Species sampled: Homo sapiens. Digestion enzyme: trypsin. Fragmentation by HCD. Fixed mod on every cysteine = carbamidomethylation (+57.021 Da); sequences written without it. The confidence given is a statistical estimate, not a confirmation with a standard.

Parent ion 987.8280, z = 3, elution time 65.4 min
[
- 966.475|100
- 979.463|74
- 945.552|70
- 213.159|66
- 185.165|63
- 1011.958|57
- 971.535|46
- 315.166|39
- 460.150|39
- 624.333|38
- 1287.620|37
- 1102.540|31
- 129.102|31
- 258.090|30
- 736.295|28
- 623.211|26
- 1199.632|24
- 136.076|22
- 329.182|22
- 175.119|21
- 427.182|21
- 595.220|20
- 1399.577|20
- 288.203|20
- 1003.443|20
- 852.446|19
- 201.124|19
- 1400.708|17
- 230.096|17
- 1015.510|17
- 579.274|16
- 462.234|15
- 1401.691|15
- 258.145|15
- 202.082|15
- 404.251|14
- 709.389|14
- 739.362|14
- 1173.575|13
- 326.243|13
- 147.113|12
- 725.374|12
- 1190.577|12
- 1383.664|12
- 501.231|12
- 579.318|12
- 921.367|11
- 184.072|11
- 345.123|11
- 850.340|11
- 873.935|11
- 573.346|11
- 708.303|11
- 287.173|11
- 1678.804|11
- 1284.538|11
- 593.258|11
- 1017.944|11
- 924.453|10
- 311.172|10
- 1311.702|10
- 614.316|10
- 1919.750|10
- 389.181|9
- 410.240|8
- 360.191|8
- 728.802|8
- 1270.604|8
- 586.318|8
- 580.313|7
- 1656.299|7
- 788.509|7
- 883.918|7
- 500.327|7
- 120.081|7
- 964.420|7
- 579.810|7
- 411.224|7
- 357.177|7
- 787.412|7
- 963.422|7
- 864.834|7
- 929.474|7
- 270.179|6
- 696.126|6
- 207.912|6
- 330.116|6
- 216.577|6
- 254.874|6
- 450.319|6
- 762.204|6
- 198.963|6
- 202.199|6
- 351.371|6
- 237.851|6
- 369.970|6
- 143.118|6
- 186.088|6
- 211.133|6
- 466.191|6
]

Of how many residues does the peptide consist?
Peptide length = 26 residues.

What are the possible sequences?
VILSQLDGIPCSDYINASYIDGYKEK
Probability correct: 99%

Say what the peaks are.
147.113 y1+, 404.251 y3+, 624.333 y5+, 739.362 y6+, 852.446 y7+, 1015.510 y8+, 1102.540 y9+, 1173.575 y10+, 1287.620 y11+, 1400.708 y12+, 1678.804 y14+, 963.422 y16++, 1011.958 y17++, 213.159 b2+, 326.243 b3+, 129.102 y1-H2O+, 258.145 y2-H2O+, 1270.604 y11-NH3+, 1383.664 y12-NH3+, 1003.443 y17-NH3++, 185.165 a2+, 311.172 int. LSQ-H2O, 329.182 int. LSQ, 345.123 int. PCS, 357.177 int. QLD, 460.150 int. PCSD, 462.234 int. YINA, 623.211 int. PCSDY, 736.295 int. PCSDYI, 136.076 imm Y